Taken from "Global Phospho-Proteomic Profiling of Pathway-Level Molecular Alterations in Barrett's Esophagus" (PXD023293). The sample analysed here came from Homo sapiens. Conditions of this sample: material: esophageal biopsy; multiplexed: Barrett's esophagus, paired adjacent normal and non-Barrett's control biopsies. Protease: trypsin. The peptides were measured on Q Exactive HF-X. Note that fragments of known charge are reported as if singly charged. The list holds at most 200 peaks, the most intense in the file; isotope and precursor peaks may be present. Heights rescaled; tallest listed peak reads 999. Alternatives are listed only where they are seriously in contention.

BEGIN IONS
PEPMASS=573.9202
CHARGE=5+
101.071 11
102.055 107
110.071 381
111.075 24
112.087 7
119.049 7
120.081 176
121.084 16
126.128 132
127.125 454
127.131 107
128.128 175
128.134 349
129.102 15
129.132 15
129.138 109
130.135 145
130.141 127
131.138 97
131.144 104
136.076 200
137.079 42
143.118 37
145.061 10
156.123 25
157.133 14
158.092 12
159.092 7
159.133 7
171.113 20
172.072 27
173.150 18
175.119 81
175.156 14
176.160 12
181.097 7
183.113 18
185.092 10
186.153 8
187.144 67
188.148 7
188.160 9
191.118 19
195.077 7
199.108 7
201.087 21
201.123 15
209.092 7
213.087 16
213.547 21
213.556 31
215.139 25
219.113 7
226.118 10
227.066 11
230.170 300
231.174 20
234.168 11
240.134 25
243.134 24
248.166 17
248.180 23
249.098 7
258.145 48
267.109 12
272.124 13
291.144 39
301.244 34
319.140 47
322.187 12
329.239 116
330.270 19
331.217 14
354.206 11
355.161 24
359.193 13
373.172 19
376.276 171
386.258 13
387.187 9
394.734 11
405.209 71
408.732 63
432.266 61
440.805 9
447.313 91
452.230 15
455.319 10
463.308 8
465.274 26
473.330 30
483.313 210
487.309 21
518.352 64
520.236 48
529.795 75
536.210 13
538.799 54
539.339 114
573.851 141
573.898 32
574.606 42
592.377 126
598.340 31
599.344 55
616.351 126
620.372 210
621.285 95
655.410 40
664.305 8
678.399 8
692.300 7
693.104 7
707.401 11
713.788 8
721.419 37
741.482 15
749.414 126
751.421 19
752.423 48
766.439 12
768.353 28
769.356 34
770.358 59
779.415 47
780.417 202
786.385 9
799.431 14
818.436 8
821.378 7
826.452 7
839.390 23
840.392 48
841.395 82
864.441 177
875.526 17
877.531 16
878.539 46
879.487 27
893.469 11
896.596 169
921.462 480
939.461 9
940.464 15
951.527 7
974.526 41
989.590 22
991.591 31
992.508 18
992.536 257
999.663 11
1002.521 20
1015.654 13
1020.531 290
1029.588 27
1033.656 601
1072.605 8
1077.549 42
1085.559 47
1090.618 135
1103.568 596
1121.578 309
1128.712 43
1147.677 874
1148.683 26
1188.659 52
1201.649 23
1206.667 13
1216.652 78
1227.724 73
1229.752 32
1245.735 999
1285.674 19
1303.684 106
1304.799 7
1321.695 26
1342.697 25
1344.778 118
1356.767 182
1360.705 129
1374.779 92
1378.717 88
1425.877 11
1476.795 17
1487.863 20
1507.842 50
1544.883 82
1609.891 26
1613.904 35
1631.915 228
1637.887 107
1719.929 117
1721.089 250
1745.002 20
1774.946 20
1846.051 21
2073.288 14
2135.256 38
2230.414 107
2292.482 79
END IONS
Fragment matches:
m/z 102.055: imm(E)
m/z 110.071: imm(H)
m/z 111.075: imm(H) isotope
m/z 126.128: tag reporter
m/z 127.125: tag reporter
m/z 127.131: tag reporter
m/z 128.128: tag reporter
m/z 128.134: tag reporter
m/z 129.132: tag reporter
m/z 129.138: tag reporter
m/z 130.135: tag reporter
m/z 130.141: tag reporter
m/z 131.138: tag reporter
m/z 131.144: tag reporter
m/z 136.076: imm(Y)
m/z 137.079: imm(Y) isotope
m/z 143.118: internal GL-CO
m/z 145.061: internal SG
m/z 171.113: internal GL
m/z 183.113: internal VT-H2O
m/z 185.092: internal PD-CO
m/z 187.144: internal TI-CO
m/z 188.148: internal TI-CO isotope
m/z 201.123: internal VT
m/z 213.087: internal PD
m/z 215.139: internal TI
m/z 230.170: cleaved tag
m/z 231.174: cleaved tag isotope
m/z 240.134: internal GVT-H2O
m/z 243.134: internal LE
m/z 249.098: internal HE-H2O
m/z 258.145: internal GVT
m/z 267.109: internal HE
m/z 272.124: internal DGV
m/z 301.244: a1
m/z 329.239: b1
m/z 359.193: internal TISG
m/z 373.172: internal DGVT
m/z 376.276: y1
m/z 387.187: internal SGLE
m/z 452.230: b7-H2O++
m/z 455.319: a3
m/z 483.313: b3
m/z 536.210: internal PGHED
m/z 539.339: y2
m/z 592.377: a4
m/z 620.372: b4
m/z 707.401: internal PDHK[+229.1629]
m/z 721.419: a5
m/z 749.414: b5
m/z 864.441: b6
m/z 893.469: a7
m/z 896.596: y3
m/z 921.462: b7
m/z 992.536: a8
m/z 1002.521: b8-H2O
m/z 1020.531: b8
m/z 1033.656: y4
m/z 1103.568: b9-H2O
m/z 1121.578: b9
m/z 1216.652: b10-H2O
m/z 1227.724: y6-H2O
m/z 1245.735: y6
m/z 1303.684: b11-H2O
m/z 1321.695: b11
m/z 1356.767: y7-H2O
m/z 1360.705: b12-H2O
m/z 1374.779: y7
m/z 1378.717: b12
m/z 1487.863: y8
m/z 1544.883: y9
m/z 1613.904: y10-H2O
m/z 1631.915: y10
m/z 1745.002: y11
m/z 1846.051: y12
Ranked matches:
1. [+229.1629]-VPGHEDGVTISGLEPDHK[+229.1629]YK[+229.1629] (prob. 0.99)
PTMs: a TMT 6/10/11-plex tag on the N-terminus, a TMT 6/10/11-plex tag on K18 and a TMT 6/10/11-plex tag on K20; Formula: C120[13C]12H208N29[15N]3O38; Calculated monoisotopic mass: 2864.5641 Da; Mass error: +0.2 ppm; Bonds covered: 17 of 19; Taxon: Homo sapiens; Order not fixed by the main ion series: P2-G3, P15-D16